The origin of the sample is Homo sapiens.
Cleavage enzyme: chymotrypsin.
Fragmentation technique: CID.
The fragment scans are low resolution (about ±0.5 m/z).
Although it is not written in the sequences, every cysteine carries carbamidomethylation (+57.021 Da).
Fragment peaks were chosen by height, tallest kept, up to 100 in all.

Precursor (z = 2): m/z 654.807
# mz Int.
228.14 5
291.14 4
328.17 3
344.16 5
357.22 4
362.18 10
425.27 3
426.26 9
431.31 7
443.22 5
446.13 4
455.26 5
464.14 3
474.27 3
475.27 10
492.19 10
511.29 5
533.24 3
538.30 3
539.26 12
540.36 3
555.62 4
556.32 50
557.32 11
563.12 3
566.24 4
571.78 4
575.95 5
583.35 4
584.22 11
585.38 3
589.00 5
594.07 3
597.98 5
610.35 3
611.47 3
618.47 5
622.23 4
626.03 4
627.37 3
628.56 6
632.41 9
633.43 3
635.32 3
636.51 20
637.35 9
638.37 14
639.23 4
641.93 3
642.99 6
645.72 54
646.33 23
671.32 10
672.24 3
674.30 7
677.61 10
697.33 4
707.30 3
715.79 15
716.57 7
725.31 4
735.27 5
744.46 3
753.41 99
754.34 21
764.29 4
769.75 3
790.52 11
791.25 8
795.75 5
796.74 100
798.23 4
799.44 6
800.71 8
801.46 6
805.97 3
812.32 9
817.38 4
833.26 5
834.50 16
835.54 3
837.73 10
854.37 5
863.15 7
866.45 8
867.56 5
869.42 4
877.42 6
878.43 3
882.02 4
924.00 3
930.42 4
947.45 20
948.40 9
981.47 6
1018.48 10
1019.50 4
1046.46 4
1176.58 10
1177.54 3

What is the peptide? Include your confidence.
ANAADIDYIAGTN 0.99

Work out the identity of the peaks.
291.14 y3
362.18 y4
475.27 y5
638.37 y6
753.41 y7
866.45 y8
981.47 y9
328.17 b4
443.22 b5
556.32 b6
671.32 b7
834.50 b8
947.45 b9
1018.48 b10
1176.58 b12
344.16 y4-H2O
425.27 b5-H2O
426.26 b5-NH3
538.30 b6-H2O
539.26 b6-NH3
817.38 b8-NH3
930.42 b9-NH3
645.72 precursor-H2O(2+)
540.36 b6-NH3 M+1
557.32 b6 M+1
639.23 y6 M+1
672.24 b7 M+1
754.34 y7 M+1
835.54 b8 M+1
867.56 y8 M+1
948.40 b9 M+1
1019.50 b10 M+1
1177.54 b12 M+1

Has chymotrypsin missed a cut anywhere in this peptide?
1, located after Y8.

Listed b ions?
b4, b5, b6, b7, b8, b9, b10 and b12.